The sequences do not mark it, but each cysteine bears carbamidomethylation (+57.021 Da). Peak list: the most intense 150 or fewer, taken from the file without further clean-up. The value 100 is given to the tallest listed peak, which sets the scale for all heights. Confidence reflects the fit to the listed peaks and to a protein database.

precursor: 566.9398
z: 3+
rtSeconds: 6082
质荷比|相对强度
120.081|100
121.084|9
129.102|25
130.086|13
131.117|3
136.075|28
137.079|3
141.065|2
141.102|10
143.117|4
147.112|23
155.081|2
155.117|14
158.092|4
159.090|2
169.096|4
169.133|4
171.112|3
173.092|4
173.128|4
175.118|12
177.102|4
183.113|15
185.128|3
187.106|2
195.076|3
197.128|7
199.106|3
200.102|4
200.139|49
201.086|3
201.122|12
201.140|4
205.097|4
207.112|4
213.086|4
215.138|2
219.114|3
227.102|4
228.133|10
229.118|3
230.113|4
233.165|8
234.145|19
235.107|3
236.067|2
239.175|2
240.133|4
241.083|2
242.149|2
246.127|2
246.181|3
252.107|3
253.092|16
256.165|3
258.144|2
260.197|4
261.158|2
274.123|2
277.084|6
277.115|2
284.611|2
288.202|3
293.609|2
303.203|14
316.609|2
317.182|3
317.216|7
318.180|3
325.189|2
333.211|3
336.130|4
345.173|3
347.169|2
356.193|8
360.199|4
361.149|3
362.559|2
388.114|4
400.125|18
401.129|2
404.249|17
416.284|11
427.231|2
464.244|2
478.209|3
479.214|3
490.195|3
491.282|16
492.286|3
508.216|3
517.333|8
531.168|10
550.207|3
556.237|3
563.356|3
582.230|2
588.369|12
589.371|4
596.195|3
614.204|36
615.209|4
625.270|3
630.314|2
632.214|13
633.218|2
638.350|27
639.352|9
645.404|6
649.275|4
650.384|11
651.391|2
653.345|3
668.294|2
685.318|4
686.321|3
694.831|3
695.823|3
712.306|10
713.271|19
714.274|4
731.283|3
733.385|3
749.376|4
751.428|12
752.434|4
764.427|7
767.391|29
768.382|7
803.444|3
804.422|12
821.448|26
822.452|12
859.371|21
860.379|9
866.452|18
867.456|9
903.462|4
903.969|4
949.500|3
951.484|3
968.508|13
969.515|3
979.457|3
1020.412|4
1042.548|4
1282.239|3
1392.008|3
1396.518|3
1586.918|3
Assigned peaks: 147.112 y1, 246.181 y2, 303.203 y3, 416.284 y4, 563.356 y5, 650.384 y6, 764.427 y7, 821.448 y8, 968.508 y9, 253.092 b2, 400.125 b3, 531.168 b4, 632.214 b5, 316.609 b5^2+, 731.283 b6, 129.102 y1-18, 130.086 y1-17, 317.182 y6-17^2+, 803.444 y8-18, 804.422 y8-17, 951.484 y9-17, 336.130 b3-64, 614.204 b5-18, 713.271 b6-18, 318.180 int FLG, 120.081 immonium F, 121.084 immonium F iso1, 401.129 b3 iso1, 615.209 b5-18 iso1, 633.218 b5 iso1, 651.391 y6 iso1, 714.274 b6-18 iso1, 822.452 y8 iso1, 969.515 y9 iso1
Top hit: DHM[Oxidation]MTVFGNSFLGVK 95%
Modifications: oxidation on M3 | Chemical formula: C75H115N19O22S2 | Calculated mass: 1697.7905 Da | Bonds covered: 13 of 14 | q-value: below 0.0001 | Observed mass: 1697.798 Da
Probably mixed in: NIQAEEM[Oxidation]VEFSSGLK, 3+, precursor 566.61. Ions: 228.133 b2, 260.197 y2, 317.216 y3, 356.193 b3, 404.249 y4, 427.231 b4, 491.282 y5, 638.350 y6, 685.318 b6, 767.391 y7

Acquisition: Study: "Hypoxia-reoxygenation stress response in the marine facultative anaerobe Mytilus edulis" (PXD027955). The analysed material came from Mytilus edulis. Recorded for this sample: material: digestive gland mitochondria; extract: phosphoprotein enrichment; treatment: normoxic control. Proteins were digested with trypsin. Instrument of acquisition: Q Exactive.